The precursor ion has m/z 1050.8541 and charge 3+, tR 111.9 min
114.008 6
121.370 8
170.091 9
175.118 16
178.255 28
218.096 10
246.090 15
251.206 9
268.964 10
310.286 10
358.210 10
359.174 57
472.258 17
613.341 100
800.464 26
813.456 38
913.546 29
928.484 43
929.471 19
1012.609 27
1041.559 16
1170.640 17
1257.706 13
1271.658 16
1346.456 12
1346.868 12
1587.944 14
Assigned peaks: 175.118 y1 | 218.096 a2 | 246.090 b2 | 358.210 int(IFP) | 359.174 b3 | 472.258 b4 | 613.341 y5 | 813.456 y7 | 928.484 y8 | 1041.559 y9 | 1271.658 y11
Likeliest peptide: NMLIFPLFISDNPDDFTEIDSLPNINR (90%)
Modified residues: none | Calculated mass: 3149.5380 Da | Matched intensity: 58% | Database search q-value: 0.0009 | Measured neutral mass: 3149.540 Da | Residues the ladder does not order: N1-M2, F5-F16, T17-E18, S21-L22, P23-N26

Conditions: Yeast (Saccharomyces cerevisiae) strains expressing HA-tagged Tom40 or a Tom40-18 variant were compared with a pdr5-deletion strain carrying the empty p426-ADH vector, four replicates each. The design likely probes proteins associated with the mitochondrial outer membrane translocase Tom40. Recorded for this sample: organism: Saccharomyces cerevisiae. Digestion enzyme: trypsin. Fragmented by HCD.